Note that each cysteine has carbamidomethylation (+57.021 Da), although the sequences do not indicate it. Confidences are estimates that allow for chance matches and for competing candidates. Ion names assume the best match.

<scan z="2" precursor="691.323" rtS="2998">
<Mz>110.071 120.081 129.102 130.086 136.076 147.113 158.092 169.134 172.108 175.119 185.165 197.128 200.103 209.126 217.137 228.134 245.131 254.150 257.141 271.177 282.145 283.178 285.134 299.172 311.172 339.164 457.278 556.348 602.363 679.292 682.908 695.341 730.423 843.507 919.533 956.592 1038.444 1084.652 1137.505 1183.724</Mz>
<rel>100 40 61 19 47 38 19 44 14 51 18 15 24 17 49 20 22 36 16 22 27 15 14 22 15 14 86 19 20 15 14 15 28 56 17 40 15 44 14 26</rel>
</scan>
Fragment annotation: 129.102 (y1-H2O) | 130.086 (y1-NH3) | 147.113 (y1) | 217.137 (a2) | 245.131 (b2) | 679.292 (y7) | 1038.444 (y10) | 1137.505 (y11)
Leading candidate: IMVDMLDSDGTGK (prob. 90%)
Modifications: none
Theoretical neutral mass: 1380.6265 Da
Intensity explained: 20%
Bonds covered: 4 of 12
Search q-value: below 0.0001
From protein: Calpain-2 catalytic subunit (CAPN2, P06814)
Position in protein: 301-313
Measured neutral mass: 1380.631 Da
Residues whose order the peaks leave open: I1-M2, D4-L6, D7-G12
Further peaks fit a co-eluting peptide: QAVQILQQVTVR (2+), giving 175.119 (y1) | 200.103 (b2) | 299.172 (b3) | 602.363 (y5) | 730.423 (y6) | 843.507 (y7) | 956.592 (y8) | 1084.652 (y9) | 1183.724 (y10)

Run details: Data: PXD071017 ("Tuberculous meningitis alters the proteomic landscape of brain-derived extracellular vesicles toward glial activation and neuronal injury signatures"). Sample: Oryctolagus cuniculus. Sample conditions: material: brain-derived extracellular vesicles. Proteins were cut into peptides with trypsin. Instrument = Orbitrap Exploris 240.